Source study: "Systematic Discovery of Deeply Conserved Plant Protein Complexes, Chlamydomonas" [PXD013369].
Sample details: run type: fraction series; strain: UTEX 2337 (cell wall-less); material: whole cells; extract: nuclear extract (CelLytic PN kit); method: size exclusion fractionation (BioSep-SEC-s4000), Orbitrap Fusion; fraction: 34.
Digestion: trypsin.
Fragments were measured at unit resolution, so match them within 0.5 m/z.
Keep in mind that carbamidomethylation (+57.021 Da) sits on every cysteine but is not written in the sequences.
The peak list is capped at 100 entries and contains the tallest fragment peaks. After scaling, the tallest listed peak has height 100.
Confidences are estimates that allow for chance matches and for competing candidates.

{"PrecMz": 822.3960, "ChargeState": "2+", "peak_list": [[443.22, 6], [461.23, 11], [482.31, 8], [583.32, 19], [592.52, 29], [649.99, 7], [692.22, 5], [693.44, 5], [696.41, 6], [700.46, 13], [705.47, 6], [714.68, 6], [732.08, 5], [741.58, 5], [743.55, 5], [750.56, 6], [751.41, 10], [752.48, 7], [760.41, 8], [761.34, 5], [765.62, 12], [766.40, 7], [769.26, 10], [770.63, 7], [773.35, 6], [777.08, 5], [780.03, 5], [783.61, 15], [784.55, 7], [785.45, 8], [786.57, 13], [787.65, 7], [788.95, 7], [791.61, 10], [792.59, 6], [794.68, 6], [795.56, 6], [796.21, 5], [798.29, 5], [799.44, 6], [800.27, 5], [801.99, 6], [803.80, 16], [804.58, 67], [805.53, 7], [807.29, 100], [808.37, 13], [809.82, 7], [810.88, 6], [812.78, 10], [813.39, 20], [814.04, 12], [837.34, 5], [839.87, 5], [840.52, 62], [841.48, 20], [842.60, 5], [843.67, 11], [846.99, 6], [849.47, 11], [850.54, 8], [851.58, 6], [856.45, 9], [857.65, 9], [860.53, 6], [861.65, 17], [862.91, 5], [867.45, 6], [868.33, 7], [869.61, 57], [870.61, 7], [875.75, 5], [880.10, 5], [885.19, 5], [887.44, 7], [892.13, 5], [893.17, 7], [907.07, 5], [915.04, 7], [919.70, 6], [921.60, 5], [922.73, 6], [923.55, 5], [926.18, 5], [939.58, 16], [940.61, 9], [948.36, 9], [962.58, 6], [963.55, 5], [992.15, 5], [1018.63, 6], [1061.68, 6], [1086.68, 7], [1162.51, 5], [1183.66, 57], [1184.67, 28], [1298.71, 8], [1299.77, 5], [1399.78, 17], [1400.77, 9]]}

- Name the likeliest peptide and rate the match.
  * IMTDPFVGSLTFCR, 0.99

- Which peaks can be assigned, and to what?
  b7 (804.58), y7 (840.52), y10 (1183.66), y10^2 (592.52), y10 M+1 (1184.67), y7 M+1 (841.48), precursor-H2O^2 (813.39), y4 (583.32), y12 (1399.78), b8 (861.65), y8 (939.58), y6 (783.61), b7-H2O (786.57), y12^2 (700.46), b4 (461.23), y8 M+1 (940.61), y12 M+1 (1400.77), y3 (482.31), y11 (1298.71), b7-H2O M+1 (787.65), b7 M+1 (805.53), y9 (1086.68), y6 M+1 (784.55), b10 (1061.68), y5 (696.41), b6 (705.47), b4-H2O (443.22), y11 M+1 (1299.77), y8-H2O (921.60)

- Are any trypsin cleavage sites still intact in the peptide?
  There are none.

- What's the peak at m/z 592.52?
  m/z 592.52: y10^2, the last 10 residues (PFVGSLTFCR), charge 2+.

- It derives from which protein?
  Elongation factor G, chloroplastic (CHLRE_02g076250v5, A0A2K3E076), residues 395 to 408.